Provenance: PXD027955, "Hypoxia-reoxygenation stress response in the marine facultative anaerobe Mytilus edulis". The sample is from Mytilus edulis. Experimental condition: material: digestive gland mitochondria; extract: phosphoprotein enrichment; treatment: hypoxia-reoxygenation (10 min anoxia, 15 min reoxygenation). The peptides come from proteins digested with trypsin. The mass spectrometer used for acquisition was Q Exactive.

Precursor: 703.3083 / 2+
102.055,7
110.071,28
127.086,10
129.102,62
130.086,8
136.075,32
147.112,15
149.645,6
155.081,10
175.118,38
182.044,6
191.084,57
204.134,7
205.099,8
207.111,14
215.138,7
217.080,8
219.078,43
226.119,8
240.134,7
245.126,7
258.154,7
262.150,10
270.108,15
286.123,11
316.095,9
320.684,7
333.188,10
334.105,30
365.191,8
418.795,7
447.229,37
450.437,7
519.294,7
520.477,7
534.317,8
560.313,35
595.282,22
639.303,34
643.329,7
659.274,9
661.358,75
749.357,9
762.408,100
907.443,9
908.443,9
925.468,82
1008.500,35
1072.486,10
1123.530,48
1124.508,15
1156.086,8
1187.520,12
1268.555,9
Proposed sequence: M[Oxidation]ADM[Oxidation]YTTLNASR [very strong, 99%]
Mods: oxidation on M1 and oxidation on M4; Chemical formula: C56H92N16O22S2; Share of listed intensity explained: 64%; Bonds covered: 10 of 11; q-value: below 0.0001; Precursor neutral mass: 1404.602 Da; Stretches of unproven order: M1-A2
Matched peaks: 175.118 = y1 | 262.150 = y2 | 333.188 = y3 | 447.229 = y4 | 560.313 = y5 | 661.358 = y6 | 762.408 = y7 | 925.468 = y8 | 1187.520 = y10 | 219.078 = b2 | 334.105 = b3 | 245.126 = y2-NH3 | 908.443 = y8-NH3 | 1008.500 = y9-CH4SO | 1123.530 = y10-CH4SO | 155.081 = b2-CH4SO | 270.108 = b3-CH4SO | 316.095 = b3-H2O | 191.084 = a2 | 215.138 = internal TL | 136.075 = imm(Y)